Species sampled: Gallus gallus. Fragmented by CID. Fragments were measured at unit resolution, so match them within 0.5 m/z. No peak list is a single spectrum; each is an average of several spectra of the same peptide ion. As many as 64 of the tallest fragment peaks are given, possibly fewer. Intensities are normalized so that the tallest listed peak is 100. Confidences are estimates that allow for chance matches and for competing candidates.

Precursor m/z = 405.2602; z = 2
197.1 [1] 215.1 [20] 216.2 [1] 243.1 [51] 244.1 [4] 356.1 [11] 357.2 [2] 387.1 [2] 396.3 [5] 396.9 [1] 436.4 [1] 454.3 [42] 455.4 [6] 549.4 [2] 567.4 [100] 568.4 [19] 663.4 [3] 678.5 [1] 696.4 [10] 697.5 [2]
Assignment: LEIPIPK (confidence 0.99)
Modified residues: none
Explained intensity: 96%
Order not fixed by the main ion series: none
Explained peaks: [(215.1, "a2"), (243.1, "b2"), (244.1, "y2"), (356.1, "b3"), (357.2, "y3"), (396.3, "p-H2O^2+"), (454.3, "y4"), (455.4, "y4 M+1"), (567.4, "y5"), (568.4, "y5 M+1"), (663.4, "b6"), (696.4, "y6"), (697.5, "y6 M+1")]